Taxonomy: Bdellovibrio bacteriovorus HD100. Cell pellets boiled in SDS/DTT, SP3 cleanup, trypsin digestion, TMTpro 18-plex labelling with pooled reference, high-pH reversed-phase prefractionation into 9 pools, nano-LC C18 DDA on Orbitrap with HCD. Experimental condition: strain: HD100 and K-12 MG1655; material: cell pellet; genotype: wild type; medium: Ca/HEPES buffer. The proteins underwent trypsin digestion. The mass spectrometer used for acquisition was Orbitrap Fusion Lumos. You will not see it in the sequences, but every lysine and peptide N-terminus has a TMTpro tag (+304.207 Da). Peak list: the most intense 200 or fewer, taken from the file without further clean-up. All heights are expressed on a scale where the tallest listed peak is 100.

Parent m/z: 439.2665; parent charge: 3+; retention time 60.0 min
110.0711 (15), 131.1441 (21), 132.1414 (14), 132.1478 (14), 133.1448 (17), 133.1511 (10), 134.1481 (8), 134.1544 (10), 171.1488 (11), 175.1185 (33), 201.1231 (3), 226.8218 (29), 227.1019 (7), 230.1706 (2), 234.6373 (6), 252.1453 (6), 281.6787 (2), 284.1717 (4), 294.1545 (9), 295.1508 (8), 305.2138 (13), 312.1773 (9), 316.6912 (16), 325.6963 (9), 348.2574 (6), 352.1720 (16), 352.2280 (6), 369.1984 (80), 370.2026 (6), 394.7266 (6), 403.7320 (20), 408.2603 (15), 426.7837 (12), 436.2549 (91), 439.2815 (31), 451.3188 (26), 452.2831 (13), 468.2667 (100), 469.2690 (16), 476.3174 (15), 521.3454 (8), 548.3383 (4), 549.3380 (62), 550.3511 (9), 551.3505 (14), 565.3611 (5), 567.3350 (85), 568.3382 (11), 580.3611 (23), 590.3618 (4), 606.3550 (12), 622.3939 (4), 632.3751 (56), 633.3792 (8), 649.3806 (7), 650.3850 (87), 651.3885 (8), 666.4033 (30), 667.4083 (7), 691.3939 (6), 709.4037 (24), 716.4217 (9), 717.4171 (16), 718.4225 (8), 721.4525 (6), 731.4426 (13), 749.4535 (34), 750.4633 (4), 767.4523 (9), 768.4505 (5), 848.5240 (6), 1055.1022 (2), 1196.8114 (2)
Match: MITVVVGHR (confidence 99%)
Modified residues: only the fixed ones
Chemical formula: C52[13C]7H103N15[15N]2O14S
Monoisotopic mass: 1314.7767 Da
Precursor error: +0.8 ppm
Explained intensity: 73%
Bonds covered: 8 of 8
Protein: Shikimate synthase (aroK, Q6MHP6)
Fragment ions:
imm(H)	110.0711
reporter	131.1441
reporter	132.1414
reporter	132.1478
reporter	133.1448
reporter	133.1511
reporter	134.1481
reporter	134.1544
y1	175.1185
int(TV)	201.1231
y4^2	234.6373
y5^2	284.1717
int(VGH)	294.1545
y2-17	295.1508
tag ion	305.2138
y2	312.1773
y3-17	352.1720
y3	369.1984
y3 M+1	370.2026
a1	408.2603
b1	436.2549
y4	468.2667
y4 M+1	469.2690
a2	521.3454
b2	549.3380
y5	567.3350
y5 M+1	568.3382
a3	622.3939
b3-18	632.3751
b3-18 M+1	633.3792
y6-17	649.3806
b3	650.3850
b3 M+1	651.3885
y6	666.4033
y6 M+1	667.4083
b4-18	731.4426
b4	749.4535
b4 M+1	750.4633
y7	767.4523
y7 M+1	768.4505
b5	848.5240